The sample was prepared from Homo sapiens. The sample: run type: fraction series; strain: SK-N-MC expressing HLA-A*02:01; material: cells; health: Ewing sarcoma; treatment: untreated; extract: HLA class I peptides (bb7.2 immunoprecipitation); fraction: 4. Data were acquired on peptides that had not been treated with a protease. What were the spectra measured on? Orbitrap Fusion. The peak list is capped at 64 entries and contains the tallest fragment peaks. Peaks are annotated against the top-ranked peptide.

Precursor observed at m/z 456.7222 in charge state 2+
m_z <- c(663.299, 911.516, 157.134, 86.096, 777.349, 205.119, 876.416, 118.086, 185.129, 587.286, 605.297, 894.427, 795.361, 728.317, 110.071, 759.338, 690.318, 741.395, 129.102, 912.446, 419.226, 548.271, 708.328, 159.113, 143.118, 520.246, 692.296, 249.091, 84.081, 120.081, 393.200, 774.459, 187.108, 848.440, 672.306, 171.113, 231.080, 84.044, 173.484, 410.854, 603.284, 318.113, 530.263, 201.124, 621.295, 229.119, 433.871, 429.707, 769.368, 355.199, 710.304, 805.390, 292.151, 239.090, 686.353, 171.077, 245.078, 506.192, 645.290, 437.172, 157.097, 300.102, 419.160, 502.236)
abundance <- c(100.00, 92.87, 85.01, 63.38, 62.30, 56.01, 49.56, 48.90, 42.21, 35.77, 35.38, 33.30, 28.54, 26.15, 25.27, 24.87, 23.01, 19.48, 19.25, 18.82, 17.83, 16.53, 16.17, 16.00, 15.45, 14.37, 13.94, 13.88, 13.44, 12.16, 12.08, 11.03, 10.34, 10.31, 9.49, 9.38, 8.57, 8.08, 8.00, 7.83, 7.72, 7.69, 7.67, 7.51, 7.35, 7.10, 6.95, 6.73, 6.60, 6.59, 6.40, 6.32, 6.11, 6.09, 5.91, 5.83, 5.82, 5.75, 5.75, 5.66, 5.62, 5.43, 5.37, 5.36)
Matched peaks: 118.086 = y1; 205.119 = y2; 292.151 = y3; 393.200 = y4; 728.317 = y7; 185.129 = b2; 520.246 = b5; 621.295 = b6; 708.328 = b7; 795.361 = b8; 187.108 = y2-H2O; 710.304 = y7-H2O; 355.199 = b4-H2O; 502.236 = b5-H2O; 603.284 = b6-H2O; 690.318 = b7-H2O; 777.349 = b8-H2O; 157.134 = a2; 201.124 = LS internal; 231.080 = TM(+15.99)-H2O internal; 249.091 = TM(+15.99) internal; 437.172 = STM(+15.99)T internal; 86.096 = imm. L/I
Best hit: ALSTM(+15.99)TSSV (prob. 95%)
PTMs: oxidation on M5
Precursor error: +3.1 ppm
Share of listed intensity explained: 44%
Cleavages seen: 5 of 8
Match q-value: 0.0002
Precursor neutral mass: 911.430 Da
Residues the ladder does not order: A1-L2, S3-M5